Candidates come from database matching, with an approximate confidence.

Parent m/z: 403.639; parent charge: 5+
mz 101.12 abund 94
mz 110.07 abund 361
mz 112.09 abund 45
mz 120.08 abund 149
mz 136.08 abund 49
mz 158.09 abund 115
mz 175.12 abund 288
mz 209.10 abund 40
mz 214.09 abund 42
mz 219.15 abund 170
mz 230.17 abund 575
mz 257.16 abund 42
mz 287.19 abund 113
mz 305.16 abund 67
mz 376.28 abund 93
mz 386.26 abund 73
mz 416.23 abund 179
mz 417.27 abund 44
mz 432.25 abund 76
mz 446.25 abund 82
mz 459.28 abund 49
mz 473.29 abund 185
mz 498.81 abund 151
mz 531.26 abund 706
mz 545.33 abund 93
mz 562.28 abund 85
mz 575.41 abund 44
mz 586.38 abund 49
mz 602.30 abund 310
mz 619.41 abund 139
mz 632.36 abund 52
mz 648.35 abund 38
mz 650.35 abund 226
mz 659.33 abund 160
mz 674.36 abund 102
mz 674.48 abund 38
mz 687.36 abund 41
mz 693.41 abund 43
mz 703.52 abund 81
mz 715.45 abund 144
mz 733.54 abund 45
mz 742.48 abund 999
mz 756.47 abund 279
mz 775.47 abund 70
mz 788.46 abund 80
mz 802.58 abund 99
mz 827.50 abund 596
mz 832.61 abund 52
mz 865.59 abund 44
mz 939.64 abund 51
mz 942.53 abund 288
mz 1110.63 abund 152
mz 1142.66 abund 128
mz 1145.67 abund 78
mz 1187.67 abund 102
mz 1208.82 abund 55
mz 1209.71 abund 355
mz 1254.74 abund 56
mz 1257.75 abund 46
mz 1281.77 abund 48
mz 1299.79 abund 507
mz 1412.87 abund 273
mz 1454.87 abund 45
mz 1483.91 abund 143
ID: (tmt)-GEN(deam)ALK(tmt)DAHSK(tmt)R
Conf.: 99%
Chemical formula: C78[13C]12H151N22[15N]3O26; Theoretical neutral mass: 2013.1576 Da; Cleavages seen: 10 of 11; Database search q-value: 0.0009; Taxon: Homo sapiens; Precursor neutral mass: 2013.159 Da; Stretches of unproven order: S10-K11
Assignments: 110.07 is immonium H; 112.09 is immonium R-NH3; 158.09 is y1-NH3; 175.12 is y1; 209.10 is internal-AH; 230.17 is cleaved tag; 287.19 is b1; 416.23 is b2; 473.29 is internal-K(tmt)D; 531.26 is b3; 586.38 is internal-LK(tmt)D; 602.30 is b4; 619.41 is y3; 756.47 is y4; 827.50 is y5; 942.53 is y6; 1187.67 is b7; 1281.77 is y7-H2O; 1299.79 is y7; 1412.87 is y8; 1483.91 is y9

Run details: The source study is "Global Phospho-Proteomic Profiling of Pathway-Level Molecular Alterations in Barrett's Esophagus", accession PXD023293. Biological source: Homo sapiens. Conditions of this sample: material: esophageal biopsy; multiplexed: Barrett's esophagus, paired adjacent normal and non-Barrett's control biopsies. The digestion used trypsin. The peptides were measured on Q Exactive HF-X. Peaks come from MaxQuant's processed lists, in which most multiply charged fragments are given as 1+.